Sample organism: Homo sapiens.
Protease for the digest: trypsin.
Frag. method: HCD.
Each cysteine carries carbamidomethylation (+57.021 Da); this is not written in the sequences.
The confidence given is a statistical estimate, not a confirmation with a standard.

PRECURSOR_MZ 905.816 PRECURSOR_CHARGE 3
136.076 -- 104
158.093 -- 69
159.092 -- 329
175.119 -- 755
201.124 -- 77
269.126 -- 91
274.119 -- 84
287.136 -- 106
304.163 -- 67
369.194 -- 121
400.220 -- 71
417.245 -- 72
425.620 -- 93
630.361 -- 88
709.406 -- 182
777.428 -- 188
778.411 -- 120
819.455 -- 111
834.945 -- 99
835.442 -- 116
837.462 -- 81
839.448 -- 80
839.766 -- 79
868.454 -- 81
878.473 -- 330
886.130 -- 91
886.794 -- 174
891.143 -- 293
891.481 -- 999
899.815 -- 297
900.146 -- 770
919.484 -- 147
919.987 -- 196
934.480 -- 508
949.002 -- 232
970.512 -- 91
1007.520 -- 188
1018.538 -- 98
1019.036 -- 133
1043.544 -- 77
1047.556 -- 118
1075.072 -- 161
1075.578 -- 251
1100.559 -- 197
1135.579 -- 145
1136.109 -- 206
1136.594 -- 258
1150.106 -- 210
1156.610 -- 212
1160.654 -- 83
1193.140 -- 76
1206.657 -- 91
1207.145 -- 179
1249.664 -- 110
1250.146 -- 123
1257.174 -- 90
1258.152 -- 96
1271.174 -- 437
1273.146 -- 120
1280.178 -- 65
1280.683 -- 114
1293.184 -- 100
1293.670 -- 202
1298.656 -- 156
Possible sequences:
1. ISWYLRDIITRYQETFNVIER, very high
Molecular formula: C125H191N33O35
Calculated mass: 2714.4180 Da
Cleavages seen: 15 of 20
Organism: Homo sapiens
Ions assigned:
- 175.119: y1
- 304.163: y2
- 417.245: y3
- 630.361: y5
- 777.428: y6
- 878.473: y7
- 1007.520: y8
- 1135.579: y9
- 1298.656: y10
- 778.411: y12²⁺
- 834.945: y13²⁺
- 891.481: y14²⁺
- 949.002: y15²⁺
- 1258.152: y19²⁺
- 201.124: b2
- 819.455: b6
- 934.480: b7
- 1047.556: b8
- 1160.654: b9
- 709.406: b11²⁺
- 919.484: b14²⁺
- 1043.544: b16²⁺
- 1100.559: b17²⁺
- 1150.106: b18²⁺
- 1206.657: b19²⁺
- 1271.174: b20²⁺
- 158.093: y1-NH3
- 287.136: y2-NH3
- 400.220: y3-NH3
- 1018.538: y16-NH3²⁺
- 1075.072: y17-NH3²⁺
- 1156.610: y18-NH3²⁺
- 1249.664: y19-NH3²⁺
- 1293.184: y20-NH3²⁺
- 369.194: b3-H2O
- 899.815: prec-H2O³⁺
- 900.146: prec-NH3³⁺
- 274.119: int(SW)
- 136.076: imm(Y)
- 159.092: imm(W)
- 835.442: y13²⁺ M+1
- 919.987: b14²⁺ M+1
- 1019.036: y16-NH3²⁺ M+1
- 1075.578: y17-NH3²⁺ M+1